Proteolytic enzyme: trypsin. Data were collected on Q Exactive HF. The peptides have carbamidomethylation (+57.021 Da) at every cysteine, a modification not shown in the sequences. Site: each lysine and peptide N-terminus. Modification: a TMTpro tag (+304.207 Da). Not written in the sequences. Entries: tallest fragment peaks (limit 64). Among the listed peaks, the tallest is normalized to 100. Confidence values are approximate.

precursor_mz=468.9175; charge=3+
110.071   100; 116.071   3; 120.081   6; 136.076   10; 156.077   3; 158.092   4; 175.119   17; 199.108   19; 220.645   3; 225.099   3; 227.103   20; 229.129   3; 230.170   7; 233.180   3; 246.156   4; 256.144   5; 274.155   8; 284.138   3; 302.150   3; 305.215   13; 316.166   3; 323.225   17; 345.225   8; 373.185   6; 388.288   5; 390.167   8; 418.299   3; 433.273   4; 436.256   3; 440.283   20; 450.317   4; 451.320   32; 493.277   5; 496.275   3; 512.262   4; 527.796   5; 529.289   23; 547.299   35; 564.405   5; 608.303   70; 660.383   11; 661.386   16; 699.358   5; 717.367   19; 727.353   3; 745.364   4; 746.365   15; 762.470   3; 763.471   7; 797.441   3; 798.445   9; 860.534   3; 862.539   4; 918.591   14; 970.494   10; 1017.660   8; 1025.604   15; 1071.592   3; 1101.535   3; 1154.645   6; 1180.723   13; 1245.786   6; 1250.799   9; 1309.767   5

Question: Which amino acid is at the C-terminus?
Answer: That is arginine (R).

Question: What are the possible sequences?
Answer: MGDHLW[Oxidation]VAR (confidence 90%)

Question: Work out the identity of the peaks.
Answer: 110.071 Imm-H | 608.303 b3 | 547.299 y4 | 529.289 y4-H2O | 717.367 a4 | 175.119 y1 | 305.215 intact tag | 660.383 y5 | 345.225 y3 | 274.155 y4++ | 373.185 b4++ | 493.277 b2 | 246.156 y2 | 158.092 y1-NH3 | 745.364 b4 | 229.129 y2-NH3 | 316.166 LW[Oxidation] internal | 797.441 y6 | 436.256 b1 | 302.150 W[Oxidation]V internal | 727.353 b4-H2O